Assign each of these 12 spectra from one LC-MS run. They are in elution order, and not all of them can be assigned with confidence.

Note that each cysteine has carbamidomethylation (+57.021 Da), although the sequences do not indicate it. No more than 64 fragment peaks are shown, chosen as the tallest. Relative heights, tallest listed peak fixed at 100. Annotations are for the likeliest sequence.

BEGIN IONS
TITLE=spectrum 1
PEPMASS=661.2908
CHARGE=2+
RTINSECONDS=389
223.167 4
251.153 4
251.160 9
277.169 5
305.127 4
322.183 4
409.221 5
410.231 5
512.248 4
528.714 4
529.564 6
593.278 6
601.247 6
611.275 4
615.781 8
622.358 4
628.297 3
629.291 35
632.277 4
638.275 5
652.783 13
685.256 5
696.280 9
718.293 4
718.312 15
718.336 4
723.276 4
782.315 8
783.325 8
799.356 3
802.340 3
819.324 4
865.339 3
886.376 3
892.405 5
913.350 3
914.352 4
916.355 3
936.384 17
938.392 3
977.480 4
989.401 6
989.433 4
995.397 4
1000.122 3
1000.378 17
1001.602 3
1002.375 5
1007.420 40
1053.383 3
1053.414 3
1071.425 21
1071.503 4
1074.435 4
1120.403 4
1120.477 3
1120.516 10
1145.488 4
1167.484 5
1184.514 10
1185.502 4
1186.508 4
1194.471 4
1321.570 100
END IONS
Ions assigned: b2 at 251.153, y2-NH3 at 305.127, b3 at 322.183, b4 at 409.221, prec-CH4SO^2 at 629.291, prec-NH3^2 at 652.783, y7-CH4SO at 718.312, y7 at 782.315, y7 M+1 at 783.325, b8 at 799.356, b9 at 886.376, y8 at 913.350, y8 M+1 at 914.352, y9-CH4SO at 936.384, y9 at 1000.378, y10-CH4SO at 1007.420, y10-H2O at 1053.414, y10 at 1071.425, y11-CH4SO at 1120.516, y11-NH3 at 1167.484, y11 at 1184.514, prec at 1321.570
Likeliest peptide: HLASMSGDSNM[+15.9949]R
Estimated confidence: high
Competing matches: nothing close
Precursor error: +9.1 ppm
Measured neutral mass: 1320.567 Da

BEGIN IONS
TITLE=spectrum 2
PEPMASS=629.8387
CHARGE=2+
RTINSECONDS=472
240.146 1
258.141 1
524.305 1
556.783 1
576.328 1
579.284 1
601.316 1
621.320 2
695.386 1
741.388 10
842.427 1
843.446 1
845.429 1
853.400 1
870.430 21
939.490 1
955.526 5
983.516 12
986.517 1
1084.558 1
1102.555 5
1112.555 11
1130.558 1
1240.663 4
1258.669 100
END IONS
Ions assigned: y2-H2O at 258.141, b10^2 at 556.783, prec-NH3^2 at 621.320, b7 at 741.388, b8-NH3 at 853.400, b8 at 870.430, a9 at 955.526, b9 at 983.516, y10-H2O at 1084.558, y10 at 1102.555, b10 at 1112.555, prec at 1258.669
Likeliest peptide: RPVSTAEELEK
Estimated confidence: fairly high
Competing matches: nothing close
Precursor error: +5.1 ppm
Measured neutral mass: 1257.663 Da

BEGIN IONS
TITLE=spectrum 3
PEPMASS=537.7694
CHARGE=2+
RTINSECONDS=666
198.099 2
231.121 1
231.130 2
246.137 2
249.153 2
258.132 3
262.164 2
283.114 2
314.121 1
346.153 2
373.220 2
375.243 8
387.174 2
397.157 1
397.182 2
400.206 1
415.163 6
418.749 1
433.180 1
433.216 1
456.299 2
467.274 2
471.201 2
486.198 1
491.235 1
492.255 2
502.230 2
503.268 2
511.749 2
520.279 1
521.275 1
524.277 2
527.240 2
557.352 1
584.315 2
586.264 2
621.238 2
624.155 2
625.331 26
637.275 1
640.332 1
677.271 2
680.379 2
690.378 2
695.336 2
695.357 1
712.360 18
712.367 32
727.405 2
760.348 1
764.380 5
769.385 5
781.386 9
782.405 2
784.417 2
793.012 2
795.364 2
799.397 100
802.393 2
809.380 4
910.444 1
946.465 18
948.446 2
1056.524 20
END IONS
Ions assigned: y7^2 at 400.206, y4-NH3 at 521.275, y5 at 625.331, y6-NH3 at 695.336, y6 at 712.360, y7-H2O at 781.386, b7-H2O at 795.364, y7 at 799.397, y8 at 946.465
Likeliest peptide: QFSSSYLSR
Estimated confidence: fairly high
Competing matches: nothing close
Precursor error: +9.4 ppm
Measured neutral mass: 1073.524 Da

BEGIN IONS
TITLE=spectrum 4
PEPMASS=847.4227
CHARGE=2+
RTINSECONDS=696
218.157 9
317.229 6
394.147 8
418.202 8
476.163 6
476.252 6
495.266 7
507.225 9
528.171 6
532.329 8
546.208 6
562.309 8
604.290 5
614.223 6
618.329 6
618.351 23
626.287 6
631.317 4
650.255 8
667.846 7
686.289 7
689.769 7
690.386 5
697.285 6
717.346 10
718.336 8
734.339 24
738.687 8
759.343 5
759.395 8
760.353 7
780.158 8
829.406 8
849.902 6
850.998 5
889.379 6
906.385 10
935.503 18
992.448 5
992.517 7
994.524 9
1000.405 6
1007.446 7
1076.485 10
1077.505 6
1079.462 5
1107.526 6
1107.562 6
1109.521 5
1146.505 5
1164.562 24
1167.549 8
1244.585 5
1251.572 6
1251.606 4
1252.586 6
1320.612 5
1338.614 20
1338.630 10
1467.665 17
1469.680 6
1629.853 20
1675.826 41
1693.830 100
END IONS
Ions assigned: y6 at 618.351, b8 at 759.343, b9 at 906.385, y9 at 935.503, y10 at 992.517, b11 at 1076.485, b13-H2O at 1244.585, prec at 1693.830
Likeliest peptide: IVESSGEGM[+15.9949]VASVDVAK
Estimated confidence: fairly high
Competing matches: nothing close
Precursor error: +4.0 ppm
Measured neutral mass: 1692.831 Da

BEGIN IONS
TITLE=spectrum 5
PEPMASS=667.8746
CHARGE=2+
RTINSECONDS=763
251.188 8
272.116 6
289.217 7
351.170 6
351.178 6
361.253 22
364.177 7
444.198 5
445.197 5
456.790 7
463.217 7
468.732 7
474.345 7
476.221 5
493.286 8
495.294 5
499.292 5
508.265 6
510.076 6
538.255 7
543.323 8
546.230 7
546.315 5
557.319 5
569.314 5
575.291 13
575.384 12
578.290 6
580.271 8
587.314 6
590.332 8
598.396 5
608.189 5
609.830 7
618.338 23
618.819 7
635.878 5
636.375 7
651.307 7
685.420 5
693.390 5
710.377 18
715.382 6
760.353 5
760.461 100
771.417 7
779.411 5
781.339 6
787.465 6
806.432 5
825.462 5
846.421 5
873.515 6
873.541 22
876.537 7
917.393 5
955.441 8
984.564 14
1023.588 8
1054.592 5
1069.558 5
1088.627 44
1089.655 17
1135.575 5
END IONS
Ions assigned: b4-H2O at 444.198, int(M[+15.9949]SQL) at 476.221, b5 at 575.291, y5 at 575.384, y11-NH3^2 at 609.830, y11^2 at 618.338, prec-CH4SO^2 at 635.878, prec-CH4SO^2 M+1 at 636.375, y6-H2O at 685.420, b7 at 760.353, y7 at 760.461, y8 at 873.541, y9-NH3 at 984.564, b10-CH4SO at 1023.588, b10-H2O at 1069.558, y10 at 1088.627
Likeliest peptide: VM[+15.9949]SQLGQTILTK
Estimated confidence: fairly high
Competing matches: nothing close
Precursor error: +5.3 ppm
Measured neutral mass: 1333.735 Da

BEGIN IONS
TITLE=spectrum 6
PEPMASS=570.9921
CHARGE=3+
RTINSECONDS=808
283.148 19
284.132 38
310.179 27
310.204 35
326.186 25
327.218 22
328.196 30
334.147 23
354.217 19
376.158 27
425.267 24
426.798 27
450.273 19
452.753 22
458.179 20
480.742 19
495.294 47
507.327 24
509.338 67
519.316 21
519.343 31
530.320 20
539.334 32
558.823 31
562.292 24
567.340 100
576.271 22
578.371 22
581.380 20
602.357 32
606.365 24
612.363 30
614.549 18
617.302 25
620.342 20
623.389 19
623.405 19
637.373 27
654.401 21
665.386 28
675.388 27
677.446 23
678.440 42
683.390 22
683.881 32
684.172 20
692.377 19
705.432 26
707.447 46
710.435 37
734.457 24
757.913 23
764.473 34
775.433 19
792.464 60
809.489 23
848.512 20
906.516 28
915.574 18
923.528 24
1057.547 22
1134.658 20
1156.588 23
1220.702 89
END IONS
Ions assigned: none made
Likeliest peptide: no confident match
Measured neutral mass: 1709.954 Da

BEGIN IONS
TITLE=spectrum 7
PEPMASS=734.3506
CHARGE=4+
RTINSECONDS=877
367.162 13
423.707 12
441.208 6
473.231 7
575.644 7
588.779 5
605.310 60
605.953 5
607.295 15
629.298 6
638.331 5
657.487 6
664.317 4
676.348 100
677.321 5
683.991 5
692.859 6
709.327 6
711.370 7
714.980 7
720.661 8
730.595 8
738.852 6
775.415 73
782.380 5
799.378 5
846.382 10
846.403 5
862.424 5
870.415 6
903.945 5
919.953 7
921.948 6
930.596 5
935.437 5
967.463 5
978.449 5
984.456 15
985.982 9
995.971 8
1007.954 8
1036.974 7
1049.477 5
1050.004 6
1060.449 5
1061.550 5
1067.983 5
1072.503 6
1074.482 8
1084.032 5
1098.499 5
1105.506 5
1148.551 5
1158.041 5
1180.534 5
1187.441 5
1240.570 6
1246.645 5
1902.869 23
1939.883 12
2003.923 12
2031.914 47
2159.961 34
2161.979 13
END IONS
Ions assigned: b5^2 at 367.162, b6^2 at 423.707, b3 at 441.208, b7^2 at 473.231, y5 at 605.310, b14^3 at 605.953, y6 at 676.348, b17^3 at 720.661, y7 at 775.415, b6 at 846.403, b16-NH3^2 at 1007.954, b15 at 1902.869, a16 at 2003.923, b16 at 2031.914, b17 at 2159.961
Likeliest peptide: M[+15.9949]RHYEIVFM[+15.9949]VHPDQSEQVAGMIER
Estimated confidence: fairly high
Competing matches: nothing close
Precursor error: +3.8 ppm
Measured neutral mass: 2933.373 Da

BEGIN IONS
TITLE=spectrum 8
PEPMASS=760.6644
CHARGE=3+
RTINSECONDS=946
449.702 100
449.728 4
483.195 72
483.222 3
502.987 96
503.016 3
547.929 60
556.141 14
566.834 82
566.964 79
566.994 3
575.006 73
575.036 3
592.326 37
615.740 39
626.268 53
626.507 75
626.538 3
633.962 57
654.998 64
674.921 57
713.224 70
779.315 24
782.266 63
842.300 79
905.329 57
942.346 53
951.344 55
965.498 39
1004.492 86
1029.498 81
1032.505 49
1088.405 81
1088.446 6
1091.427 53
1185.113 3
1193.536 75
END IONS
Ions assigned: b9-H2O^2 at 449.702, y6 at 842.300, b10 at 1029.498, y8 at 1088.405
Likeliest peptide: LHVM[+15.9949]AGM[+15.9949]SGLYFVECMDCK
Estimated confidence: low
Competing matches: nothing close
Measured neutral mass: 2278.971 Da

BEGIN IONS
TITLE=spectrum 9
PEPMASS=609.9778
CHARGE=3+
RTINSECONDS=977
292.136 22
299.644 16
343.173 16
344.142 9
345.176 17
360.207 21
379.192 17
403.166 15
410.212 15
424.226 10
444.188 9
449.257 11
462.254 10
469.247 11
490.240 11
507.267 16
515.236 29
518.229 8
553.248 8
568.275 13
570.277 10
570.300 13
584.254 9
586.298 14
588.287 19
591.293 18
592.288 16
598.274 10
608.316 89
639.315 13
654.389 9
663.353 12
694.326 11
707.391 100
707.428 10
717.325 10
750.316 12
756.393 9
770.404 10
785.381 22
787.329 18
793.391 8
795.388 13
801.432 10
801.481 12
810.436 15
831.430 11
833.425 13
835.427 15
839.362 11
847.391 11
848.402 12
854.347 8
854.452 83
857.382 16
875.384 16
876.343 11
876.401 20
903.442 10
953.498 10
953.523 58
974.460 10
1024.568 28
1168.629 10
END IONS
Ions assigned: y3-NH3 at 343.173, b5 at 444.188, y4-NH3 at 490.240, y4 at 507.267, b6 at 515.236, y17^3 at 586.298, y5-NH3 at 591.293, b7-H2O at 598.274, y5 at 608.316, y6 at 707.391, b8 at 717.325, y7 at 854.452, b10-H2O at 857.382, b10 at 875.384, y8 at 953.523, b11 at 974.460, y9 at 1024.568
Likeliest peptide: AM[+15.9949]APGATTSAVFVTFANR
Estimated confidence: fairly high
Competing matches: nothing close
Precursor error: +7.1 ppm
Measured neutral mass: 1826.912 Da

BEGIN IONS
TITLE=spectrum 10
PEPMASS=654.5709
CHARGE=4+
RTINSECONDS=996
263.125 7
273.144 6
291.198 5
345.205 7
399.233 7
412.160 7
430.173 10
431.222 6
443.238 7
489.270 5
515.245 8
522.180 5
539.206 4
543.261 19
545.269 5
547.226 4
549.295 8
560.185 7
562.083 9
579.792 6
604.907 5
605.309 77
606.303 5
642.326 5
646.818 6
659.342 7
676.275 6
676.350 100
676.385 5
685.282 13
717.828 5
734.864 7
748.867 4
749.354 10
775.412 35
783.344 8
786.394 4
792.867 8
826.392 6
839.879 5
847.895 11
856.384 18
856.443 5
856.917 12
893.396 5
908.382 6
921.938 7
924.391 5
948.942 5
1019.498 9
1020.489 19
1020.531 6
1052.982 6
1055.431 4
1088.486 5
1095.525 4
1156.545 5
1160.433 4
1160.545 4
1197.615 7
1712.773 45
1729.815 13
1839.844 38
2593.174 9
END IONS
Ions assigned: b4-H2O^2 at 263.125, y3-H2O at 399.233, b3-H2O at 412.160, b3 at 430.173, y8-H2O^2 at 443.238, int(EIVF) at 489.270, int(FMVH) at 515.245, b4 at 543.261, y5 at 605.309, b5 at 642.326, y6 at 676.350, int(PDQSEQ) at 685.282, b12^2 at 748.867, y7 at 775.412, b14-H2O^2 at 847.895, b8 at 1019.498, b9 at 1156.545, b14 at 1712.773
Likeliest peptide: HYEIVFMVHPDQSEQVAGMIER
Estimated confidence: fairly high
Competing matches: nothing close
Precursor error: +9.0 ppm
Measured neutral mass: 2614.254 Da

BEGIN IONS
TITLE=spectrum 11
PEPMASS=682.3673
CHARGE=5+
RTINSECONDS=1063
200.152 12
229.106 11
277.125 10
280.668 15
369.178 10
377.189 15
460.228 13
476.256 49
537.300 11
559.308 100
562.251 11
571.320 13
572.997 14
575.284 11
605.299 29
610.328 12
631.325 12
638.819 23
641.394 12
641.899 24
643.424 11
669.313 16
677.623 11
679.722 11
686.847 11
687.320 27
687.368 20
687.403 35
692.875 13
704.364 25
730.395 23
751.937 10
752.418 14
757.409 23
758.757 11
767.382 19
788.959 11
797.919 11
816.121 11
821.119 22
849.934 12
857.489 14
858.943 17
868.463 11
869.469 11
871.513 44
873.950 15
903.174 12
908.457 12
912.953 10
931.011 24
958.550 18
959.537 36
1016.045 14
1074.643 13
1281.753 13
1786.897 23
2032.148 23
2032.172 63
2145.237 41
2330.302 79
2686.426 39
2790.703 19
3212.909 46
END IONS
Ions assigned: int(TFQV) at 476.256, y5 at 559.308, b5 at 605.299, y12^2 at 641.394, y6 at 687.403, b6 at 704.364, y14-NH3^2 at 751.937, y15^2 at 788.959, y16^2 at 857.489, y25^3 at 868.463, y8 at 871.513, y17^2 at 931.011, y9 at 958.550, y12 at 1281.753, y22 at 2330.302, y26-H2O at 2686.426
Likeliest peptide: VETFQVTGSEGELGIFHGHTPLLSAIKPGMVR
Estimated confidence: fairly high
Competing matches: nothing close
Precursor error: +8.6 ppm
Measured neutral mass: 3406.800 Da

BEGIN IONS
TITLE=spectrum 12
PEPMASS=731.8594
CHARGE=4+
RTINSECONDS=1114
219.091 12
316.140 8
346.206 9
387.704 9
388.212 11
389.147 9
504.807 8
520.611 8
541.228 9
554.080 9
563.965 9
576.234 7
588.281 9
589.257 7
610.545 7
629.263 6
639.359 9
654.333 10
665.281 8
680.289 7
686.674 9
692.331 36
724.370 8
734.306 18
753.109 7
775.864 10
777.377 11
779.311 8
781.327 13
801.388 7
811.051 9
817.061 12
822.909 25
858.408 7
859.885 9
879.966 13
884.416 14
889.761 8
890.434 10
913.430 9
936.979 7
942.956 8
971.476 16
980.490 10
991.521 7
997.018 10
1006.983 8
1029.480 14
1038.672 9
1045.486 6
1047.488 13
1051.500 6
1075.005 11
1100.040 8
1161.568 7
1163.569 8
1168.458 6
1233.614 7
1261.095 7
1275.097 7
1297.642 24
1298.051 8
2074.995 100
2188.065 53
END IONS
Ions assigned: y6^2 at 387.704, y18^3 at 692.331, y14^2 at 822.909, y7-NH3 at 858.408, y23^3 at 889.761, y16^2 at 936.979, y17-H2O^2 at 971.476, y17^2 at 980.490, y9-H2O at 1029.480, y9 at 1047.488, y11 at 1297.642, y18 at 2074.995, y19 at 2188.065
Likeliest peptide: AVSMANYLDSDISFIHIDGTHGEIYR
Estimated confidence: fairly high
Competing matches: nothing close
Precursor error: +9.4 ppm
Measured neutral mass: 2923.408 Da

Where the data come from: The study asks how the small protein TsrA represses the type III secretion system 2 regulator VtrB in Vibrio parahaemolyticus. His-tagged TsrA on Ni-NTA beads was incubated with bacterial lysate, and a co-purifying band of about 17 kDa was cut from an SDS-PAGE gel and identified by LC-MS/MS. Recorded for this sample: organism: Vibrio parahaemolyticus; strain: RIMD2210633. The digestion used trypsin.